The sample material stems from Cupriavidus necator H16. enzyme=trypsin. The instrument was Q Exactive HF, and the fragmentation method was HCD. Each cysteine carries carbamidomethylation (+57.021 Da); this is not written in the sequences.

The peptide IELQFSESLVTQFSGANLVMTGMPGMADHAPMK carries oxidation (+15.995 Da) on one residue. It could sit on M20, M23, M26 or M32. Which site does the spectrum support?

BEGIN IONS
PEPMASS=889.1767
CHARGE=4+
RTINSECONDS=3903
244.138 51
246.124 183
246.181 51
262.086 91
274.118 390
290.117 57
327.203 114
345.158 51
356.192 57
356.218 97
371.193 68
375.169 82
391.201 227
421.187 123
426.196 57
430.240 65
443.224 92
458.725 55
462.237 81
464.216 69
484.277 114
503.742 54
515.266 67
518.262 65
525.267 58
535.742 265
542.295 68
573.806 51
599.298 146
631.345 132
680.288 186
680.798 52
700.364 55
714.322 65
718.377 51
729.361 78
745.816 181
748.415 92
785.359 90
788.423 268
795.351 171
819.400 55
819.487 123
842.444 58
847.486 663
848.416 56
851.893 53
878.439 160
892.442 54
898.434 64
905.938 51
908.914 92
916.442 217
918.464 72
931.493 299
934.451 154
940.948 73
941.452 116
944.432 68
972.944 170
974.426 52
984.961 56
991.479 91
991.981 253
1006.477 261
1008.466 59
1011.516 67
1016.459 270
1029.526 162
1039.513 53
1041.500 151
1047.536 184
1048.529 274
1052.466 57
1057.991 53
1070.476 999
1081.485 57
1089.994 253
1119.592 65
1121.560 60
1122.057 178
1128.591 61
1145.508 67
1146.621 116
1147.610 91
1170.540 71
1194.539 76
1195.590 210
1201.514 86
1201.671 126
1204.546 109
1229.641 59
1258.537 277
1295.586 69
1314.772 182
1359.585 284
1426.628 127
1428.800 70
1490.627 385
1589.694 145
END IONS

Answer: M32 (IELQFSESLVTQFSGANLVMTGMPGMADHAPM[Oxidation]K). Ion(s) y3 at 391.201, y5 at 599.298 and y7 at 785.359: match for M32, no match for M26. Placement on M32 fits y3 at 391.201, y10++ at 535.742 and y10 at 1070.476; placement on M23 does not. Supporting ion data: y10 at 1070.476, y12 at 1258.537 and y13 at 1359.585. Fit: M32, not M20.

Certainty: 99%
Annotated peaks: 1070.476 y10, 1490.627 y14, 1359.585 y13, 1258.537 y12, 1016.459 y20++, 535.742 y10++, 1006.477 y10-CH4SO, 1089.994 y21++, 391.201 y3, 916.442 b8-H2O, 1047.536 b9, 745.816 y14++, 795.351 y15++, 972.944 y19++, 1029.526 b9-H2O, 934.451 b8, 599.298 y5, 1589.694 y15, 631.345 b5, 1426.628 y14-CH4SO, 941.452 y19-CH4SO++ 13C, 484.277 b4, 327.203 y3-CH4SO, 1204.546 y23++, 356.218 b3, 908.914 y17++, 785.359 y7, 1201.514 y11, 462.237 y4, 1194.539 y12-CH4SO, 940.948 y19-CH4SO++, 464.216 int. TQFS, 1295.586 y13-CH4SO, 371.193 int. ELQ, 944.432 y18++, 1145.508 y22-NH3++, 518.262 int. ELQF, 714.322 y6, 1128.591 b10-H2O, 1229.641 b11-H2O, 356.192 int. GANL, 1052.466 y10-H2O, 1081.485 y21-NH3++, 290.117 int. MTG, 700.364 b6-H2O, 503.742 y10-CH4SO++, 851.893 y16++, 1057.991 y21-CH4SO++, 718.377 b6